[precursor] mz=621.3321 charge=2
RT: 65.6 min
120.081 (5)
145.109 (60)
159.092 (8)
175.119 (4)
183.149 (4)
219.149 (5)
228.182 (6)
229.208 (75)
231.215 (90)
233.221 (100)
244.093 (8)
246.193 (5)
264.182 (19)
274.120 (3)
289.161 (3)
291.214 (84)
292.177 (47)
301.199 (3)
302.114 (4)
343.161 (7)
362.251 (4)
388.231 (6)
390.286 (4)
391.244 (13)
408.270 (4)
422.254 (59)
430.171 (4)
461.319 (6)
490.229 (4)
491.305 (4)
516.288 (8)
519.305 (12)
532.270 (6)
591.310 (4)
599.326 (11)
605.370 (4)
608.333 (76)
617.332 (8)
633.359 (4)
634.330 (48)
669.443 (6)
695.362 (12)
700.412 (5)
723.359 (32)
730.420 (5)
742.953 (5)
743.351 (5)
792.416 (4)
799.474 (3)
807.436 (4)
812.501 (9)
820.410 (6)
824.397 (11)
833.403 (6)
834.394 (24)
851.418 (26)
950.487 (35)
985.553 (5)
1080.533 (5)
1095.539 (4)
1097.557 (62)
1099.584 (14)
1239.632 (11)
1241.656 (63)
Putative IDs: {"(+144.10)-FVQDWMK(+144.10)": 0.99}
Formula: C53[13C]6H88N12[15N]2O13S | Matched intensity: 55% | Backbone bonds with an ion: 6 of 6
Assigned peaks:
120.081 (5) imm(F)
145.109 (60) intact tag
159.092 (8) imm(W)
175.119 (4) ?
183.149 (4) ?
219.149 (5) ?
228.182 (6) ?
229.208 (75) ?
231.215 (90) ?
233.221 (100) ?
244.093 (8) int(QD)
246.193 (5) ?
264.182 (19) a1+
274.120 (3) int(DW-CO)
289.161 (3) ?
291.214 (84) y1+
292.177 (47) b1+
301.199 (3) ?
302.114 (4) int(DW)
343.161 (7) int(VQD)
362.251 (4) ?
388.231 (6) ?
390.286 (4) ?
391.244 (13) b2+
408.270 (4) ?
422.254 (59) y2+
430.171 (4) int(QDW)
461.319 (6) ?
490.229 (4) ?
491.305 (4) a3+
516.288 (8) ?
519.305 (12) b3+
532.270 (6) ?
591.310 (4) y3-NH3+
599.326 (11) ?
605.370 (4) ?
608.333 (76) y3+
617.332 (8) ?
633.359 (4) ?
634.330 (48) b4+
669.443 (6) ?
695.362 (12) ?
700.412 (5) ?
723.359 (32) y4+
730.420 (5) ?
742.953 (5) ?
743.351 (5) ?
792.416 (4) a5+
799.474 (3) ?
807.436 (4) ?
812.501 (9) ?
820.410 (6) b5+
824.397 (11) ?
833.403 (6) y5-H2O+
834.394 (24) y5-NH3+
851.418 (26) y5+
950.487 (35) y6+
985.553 (5) ?
1080.533 (5) ?
1095.539 (4) ?
1097.557 (62) ?
1099.584 (14) ?
1239.632 (11) ?
1241.656 (63) parent+

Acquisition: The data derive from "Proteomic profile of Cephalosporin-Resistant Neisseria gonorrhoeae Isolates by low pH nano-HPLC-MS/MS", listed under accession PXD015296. The sample was sourced from Neisseria gonorrhoeae. The peptides result from digestion with trypsin. The instrument in this experiment was Q Exactive.